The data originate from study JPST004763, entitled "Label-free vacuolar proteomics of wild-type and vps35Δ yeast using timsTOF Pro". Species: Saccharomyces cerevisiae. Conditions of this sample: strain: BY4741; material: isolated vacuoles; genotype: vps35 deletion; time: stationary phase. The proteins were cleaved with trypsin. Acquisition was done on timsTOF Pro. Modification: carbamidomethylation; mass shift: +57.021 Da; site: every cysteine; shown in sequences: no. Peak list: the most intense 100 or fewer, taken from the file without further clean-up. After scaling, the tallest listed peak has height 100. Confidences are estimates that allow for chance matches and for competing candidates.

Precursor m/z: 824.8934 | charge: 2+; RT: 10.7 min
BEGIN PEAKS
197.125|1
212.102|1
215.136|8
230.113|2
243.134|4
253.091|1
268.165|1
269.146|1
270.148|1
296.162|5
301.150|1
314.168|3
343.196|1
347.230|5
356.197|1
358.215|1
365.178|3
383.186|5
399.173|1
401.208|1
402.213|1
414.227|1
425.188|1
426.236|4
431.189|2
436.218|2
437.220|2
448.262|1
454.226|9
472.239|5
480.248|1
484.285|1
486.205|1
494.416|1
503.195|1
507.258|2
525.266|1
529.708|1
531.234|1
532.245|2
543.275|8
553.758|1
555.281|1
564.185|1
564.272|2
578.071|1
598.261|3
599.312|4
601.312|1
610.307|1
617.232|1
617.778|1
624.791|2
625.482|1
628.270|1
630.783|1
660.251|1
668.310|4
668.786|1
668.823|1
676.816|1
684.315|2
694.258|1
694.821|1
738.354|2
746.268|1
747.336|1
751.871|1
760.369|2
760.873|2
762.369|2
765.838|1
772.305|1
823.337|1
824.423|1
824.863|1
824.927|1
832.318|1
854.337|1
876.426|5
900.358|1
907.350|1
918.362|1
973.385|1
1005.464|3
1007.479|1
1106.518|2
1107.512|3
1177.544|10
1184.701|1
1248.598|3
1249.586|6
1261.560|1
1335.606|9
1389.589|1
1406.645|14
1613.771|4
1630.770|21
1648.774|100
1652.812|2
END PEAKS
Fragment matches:
- y3+ +SIK, 347.230
- y4+ +H, 484.285
- y5+ +D, 599.312
- y6+ +Y, 762.369
- y7+ +N, 876.426
- y8+ +E, 1005.464
- y9+ +T, 1106.518
- y9++, 553.758
- y10+ +A, 1177.544
- y11+ +A, 1248.598
- y11++, 624.791
- y12+ +S, 1335.606
- y12++, 668.310
- y13+ +A, 1406.645
- y14++ +L, 760.369
- b2+ +EL, 243.134
- b3+ +A, 314.168
- b4+ +S, 401.208
- b5+ +A, 472.239
- b6+ +A, 543.275
- b13+, 1389.589
- y13-H2O++, 694.821
- y14-NH3++, 751.871
- b3-H2O+, 296.162
- b4-H2O+, 383.186
- b5-H2O+, 454.226
- b6-H2O+, 525.266
- a2+, 215.136
- precursor+, 1648.774
- int ASA-H2O, 212.102
- int ASA, 230.113
- int ASAA, 301.150
- int LASA, 343.196
- y14++ 13C, 760.873
First choice: ELASAATENYDHSIK
How sure: 99%
Alternative assignments: n/a
Mods: none
Molecular formula: C70H109N19O27
Precursor error: -1.1 ppm
Explained intensity: 67%
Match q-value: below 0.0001
Protein: Inner nuclear membrane protein HEH2 (HEH2, Q03281)
Species: Saccharomyces cerevisiae